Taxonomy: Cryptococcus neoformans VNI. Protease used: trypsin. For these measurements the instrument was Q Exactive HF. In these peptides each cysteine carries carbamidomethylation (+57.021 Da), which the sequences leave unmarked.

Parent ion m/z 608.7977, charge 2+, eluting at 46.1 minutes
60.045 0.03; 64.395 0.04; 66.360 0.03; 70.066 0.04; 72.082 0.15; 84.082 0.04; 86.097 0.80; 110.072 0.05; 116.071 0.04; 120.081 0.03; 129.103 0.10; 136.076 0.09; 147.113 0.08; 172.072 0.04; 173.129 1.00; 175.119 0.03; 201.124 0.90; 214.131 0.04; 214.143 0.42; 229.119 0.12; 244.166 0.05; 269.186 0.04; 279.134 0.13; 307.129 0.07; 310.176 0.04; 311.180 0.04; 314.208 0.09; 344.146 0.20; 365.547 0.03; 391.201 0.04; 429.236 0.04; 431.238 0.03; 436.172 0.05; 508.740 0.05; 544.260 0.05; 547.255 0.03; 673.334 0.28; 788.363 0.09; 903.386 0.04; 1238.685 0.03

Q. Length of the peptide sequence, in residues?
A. Length: 11 residues.

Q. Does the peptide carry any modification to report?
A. Yes, as follows: oxidation on M9.

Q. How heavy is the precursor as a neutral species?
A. Multiplying (m/z − 1.00728) by 2 gives a neutral mass of 1215.581 Da.

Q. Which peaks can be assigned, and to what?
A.
60.045,a1
70.066,imm. P
84.082,imm. K-NH3
86.097,imm. L/I
129.103,y1-H2O
147.113,y1
173.129,a2
201.124,b2
229.119,int. ID
244.166,y2
314.208,b3
344.146,int. IDD
391.201,y3
429.236,b4
508.740,y9^2
544.260,b5
673.334,y6
788.363,y7
903.386,y8

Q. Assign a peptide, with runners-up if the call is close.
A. SIIDDPANM(ox)PK
Match confidence: very high

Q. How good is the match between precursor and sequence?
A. The calculated value is m/z 608.7975, and the resulting error is +0.3 ppm.